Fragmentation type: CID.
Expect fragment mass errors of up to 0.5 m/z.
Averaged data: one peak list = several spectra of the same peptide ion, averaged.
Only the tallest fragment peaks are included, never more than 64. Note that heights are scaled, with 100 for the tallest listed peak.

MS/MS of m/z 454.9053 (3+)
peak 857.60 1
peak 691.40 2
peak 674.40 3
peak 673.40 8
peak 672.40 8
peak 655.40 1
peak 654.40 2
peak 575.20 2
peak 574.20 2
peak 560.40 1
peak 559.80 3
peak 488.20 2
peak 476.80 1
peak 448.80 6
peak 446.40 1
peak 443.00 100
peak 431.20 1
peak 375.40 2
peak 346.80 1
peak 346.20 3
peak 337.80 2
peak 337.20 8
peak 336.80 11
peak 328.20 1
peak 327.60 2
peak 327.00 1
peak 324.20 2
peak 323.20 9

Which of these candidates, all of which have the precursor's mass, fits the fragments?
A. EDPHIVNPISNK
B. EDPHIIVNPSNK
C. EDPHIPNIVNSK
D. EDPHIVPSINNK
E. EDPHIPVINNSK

Best fit: D
How many b and y ions does each candidate match? 6 for A, 2 for B, 5 for C, 9 for D and 5 for E.

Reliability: near certain
Peak assignments: y4 (488.20) | y5 (575.20) | y6 (672.40) | y6++ (336.80) | y8++ (443.00) | y10++ (559.80) | b6 (691.40) | b6++ (346.20) | b5-H2O (574.20) | b6-H2O (673.40) | b6-H2O isotope (674.40)